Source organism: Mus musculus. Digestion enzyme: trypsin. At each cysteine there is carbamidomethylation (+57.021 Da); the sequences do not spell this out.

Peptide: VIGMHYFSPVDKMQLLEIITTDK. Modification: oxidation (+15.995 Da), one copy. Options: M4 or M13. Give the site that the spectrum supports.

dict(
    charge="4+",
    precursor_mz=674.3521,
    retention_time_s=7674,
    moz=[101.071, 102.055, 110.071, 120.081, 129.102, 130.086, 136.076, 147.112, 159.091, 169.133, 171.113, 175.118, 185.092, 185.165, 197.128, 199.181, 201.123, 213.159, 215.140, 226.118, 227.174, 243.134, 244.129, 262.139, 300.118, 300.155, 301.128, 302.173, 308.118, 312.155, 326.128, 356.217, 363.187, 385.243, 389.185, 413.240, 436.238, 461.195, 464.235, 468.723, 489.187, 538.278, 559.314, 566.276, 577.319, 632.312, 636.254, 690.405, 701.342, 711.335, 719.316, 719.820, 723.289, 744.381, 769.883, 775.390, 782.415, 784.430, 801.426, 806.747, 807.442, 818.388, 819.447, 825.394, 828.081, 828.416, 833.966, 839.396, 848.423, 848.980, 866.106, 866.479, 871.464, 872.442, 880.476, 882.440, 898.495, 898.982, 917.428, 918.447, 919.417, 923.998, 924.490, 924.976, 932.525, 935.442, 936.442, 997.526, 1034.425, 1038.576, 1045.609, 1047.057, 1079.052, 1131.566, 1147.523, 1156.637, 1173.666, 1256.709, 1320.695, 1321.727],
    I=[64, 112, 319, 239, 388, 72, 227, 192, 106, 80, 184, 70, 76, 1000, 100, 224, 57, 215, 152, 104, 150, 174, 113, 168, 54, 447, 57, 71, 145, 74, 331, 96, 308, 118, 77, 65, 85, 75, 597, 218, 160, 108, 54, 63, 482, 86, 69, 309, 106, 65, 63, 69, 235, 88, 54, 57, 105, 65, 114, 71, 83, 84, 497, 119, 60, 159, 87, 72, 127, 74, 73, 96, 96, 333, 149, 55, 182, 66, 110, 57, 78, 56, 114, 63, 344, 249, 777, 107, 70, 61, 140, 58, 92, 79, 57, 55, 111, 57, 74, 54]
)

The site turns out to be M13: VIGMHYFSPVDKM[Oxidation]QLLEIITTDK. ion(s): b5+ at 538.278, y15++ at 880.476 and b8+ at 935.442 | fits: M13 | does not fit: M4.

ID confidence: high
Peak identities:
Imm-Q 101.071
Imm-E 102.055
Imm-H 110.071
Imm-F 120.081
y1-H2O+ 129.102
y1-NH3+ 130.086
Imm-Y 136.076
y1+ 147.112
int(PV-CO) 169.133
int(IG) 171.113
int(SP) 185.092
a2+ 185.165
int(PV) 197.128
int(LL-CO) 199.181
b2+ 213.159
int(IT) 215.140
int(LL) 227.174
int(LE) 243.134
y2-H2O+ 244.129
y2+ 262.139
int(HY) 301.128
int(PVD) 312.155
int(GMH) 326.128
int(LLE) 356.217
y3+ 363.187
int(M[Oxidation]QL) 389.185
y4+ 464.235
int(GMHY) 489.187
b5+ 538.278
y5-H2O+ 559.314
b10++ 566.276
y5+ 577.319
y6+ 690.405
b6+ 701.342
b19+++ 744.381
y13++ 782.415
y7-H2O+ 801.426
y7+ 819.447
b14++ 825.394
y21+++ 828.081
y21+++ isotope 828.416
y15-H2O++ 871.464
y15++ 880.476
b8-H2O+ 917.428
y16++ 923.998
y8+ 932.525
b8+ 935.442
y17++ 997.526
y9+ 1045.609
y18-CH4SO++ 1047.057
y18++ 1079.052
b10+ 1131.566
y10-NH3+ 1156.637
y10+ 1173.666
y11-CH4SO+ 1256.709
y11+ 1320.695